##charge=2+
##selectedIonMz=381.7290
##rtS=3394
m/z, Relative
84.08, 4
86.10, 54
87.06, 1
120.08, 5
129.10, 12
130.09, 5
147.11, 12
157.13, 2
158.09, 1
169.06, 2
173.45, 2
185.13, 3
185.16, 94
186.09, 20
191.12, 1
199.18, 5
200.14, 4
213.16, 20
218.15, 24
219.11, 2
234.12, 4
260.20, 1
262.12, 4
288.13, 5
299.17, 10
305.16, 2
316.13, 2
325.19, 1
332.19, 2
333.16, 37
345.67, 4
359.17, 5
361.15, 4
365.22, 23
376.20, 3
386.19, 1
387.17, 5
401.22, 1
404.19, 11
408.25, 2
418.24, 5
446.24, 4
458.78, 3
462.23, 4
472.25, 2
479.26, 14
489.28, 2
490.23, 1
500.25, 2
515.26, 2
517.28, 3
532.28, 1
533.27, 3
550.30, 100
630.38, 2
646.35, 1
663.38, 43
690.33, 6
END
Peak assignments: y1 (147.11); y2 (218.15); y3 (365.22); y4 (479.26); y5 (550.30); y6 (663.38); y6^2 (332.19); b2 (213.16); y1-18 (129.10); y1-17 (130.09); y2-18 (200.14); y4-17 (462.23); y5-17 (533.27); y6-17 (646.35); a2 (185.16); internal LA-28 (157.13); internal AN-28 (158.09); internal LA (185.13); internal AN (186.09); internal FA-28 (191.12); internal FA (219.11); internal NF-28 (234.12); internal NF (262.12); internal LAN (299.17); internal ANF (333.16); internal ANFA (404.19); internal LANF (446.24); immonium K-17 (84.08); immonium L/I (86.10); immonium N (87.06); immonium F (120.08)
Top candidate: VLANFAK
Estimated confidence: secure
Molecular formula: C36H59N9O9 | Share of listed intensity explained: 88% | Cleavages seen: 6 of 6 | Precursor neutral mass: 761.443 Da

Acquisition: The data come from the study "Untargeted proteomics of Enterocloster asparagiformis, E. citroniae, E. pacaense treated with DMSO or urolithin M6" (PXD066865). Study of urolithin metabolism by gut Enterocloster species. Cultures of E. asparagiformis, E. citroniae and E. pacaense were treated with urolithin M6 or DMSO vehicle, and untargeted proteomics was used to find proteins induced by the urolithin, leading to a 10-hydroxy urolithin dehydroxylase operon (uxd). The sample: material: cell lysate; treatment: vehicle (DMSO); time: 4 h. Proteins were cut into peptides with trypsin. Mass spectrometer: Orbitrap Fusion.